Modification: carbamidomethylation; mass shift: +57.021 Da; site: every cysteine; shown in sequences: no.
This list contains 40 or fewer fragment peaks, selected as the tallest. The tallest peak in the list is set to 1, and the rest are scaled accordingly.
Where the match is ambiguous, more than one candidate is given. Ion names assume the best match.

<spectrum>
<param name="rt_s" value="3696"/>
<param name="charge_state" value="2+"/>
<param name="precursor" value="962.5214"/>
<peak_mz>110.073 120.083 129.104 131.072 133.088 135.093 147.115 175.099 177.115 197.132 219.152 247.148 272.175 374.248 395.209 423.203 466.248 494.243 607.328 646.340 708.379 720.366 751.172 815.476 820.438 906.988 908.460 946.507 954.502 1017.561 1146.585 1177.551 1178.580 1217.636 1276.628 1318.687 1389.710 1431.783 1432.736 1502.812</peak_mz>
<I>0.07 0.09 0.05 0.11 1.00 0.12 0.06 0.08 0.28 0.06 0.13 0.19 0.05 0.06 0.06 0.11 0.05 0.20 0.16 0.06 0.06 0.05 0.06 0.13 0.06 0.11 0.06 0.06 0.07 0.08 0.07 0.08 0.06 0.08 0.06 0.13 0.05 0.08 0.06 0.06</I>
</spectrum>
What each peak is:
| m/z | ion |
|---|---|
| 147.115 | y1 +K |
| 374.248 | y4 +AGV |
| 946.507 | y10 |
| 1017.561 | y11 +A |
| 1146.585 | y12 +E |
| 1217.636 | y13 +A |
| 1318.687 | y14 +T |
| 1431.783 | y15 +L |
| 1502.812 | y16 +A |
| 820.438 | y17++ +H |
| 129.104 | y1-H2O |
| 110.073 | immonium H |
Call: NGLHALTAEAAADMALAGVK
ID confidence: 90%
Monoisotopic mass: 1922.9884 Da; Mass error: +20.7 ppm; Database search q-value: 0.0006; Protein's organism: Brochothrix thermosphacta; Neutral mass: 1923.028 Da; Residues the ladder does not order: N1-L3, A11-L16, A17-V19
Probably mixed in: FVITQMLNQPLGGVIVNCGSIHSFAGK [z=3] - b2 247.148, y6 646.340, y11 1177.551, y12 1276.628, y13 1389.710

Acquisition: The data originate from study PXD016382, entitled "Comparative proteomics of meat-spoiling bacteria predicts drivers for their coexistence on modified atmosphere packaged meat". Recorded for this sample: material: bacterial cells; medium: meat simulation medium; time: exponential growth phase. The digest was prepared with trypsin. For these measurements the instrument was Q Exactive HF-X and fragmentation was done by HCD.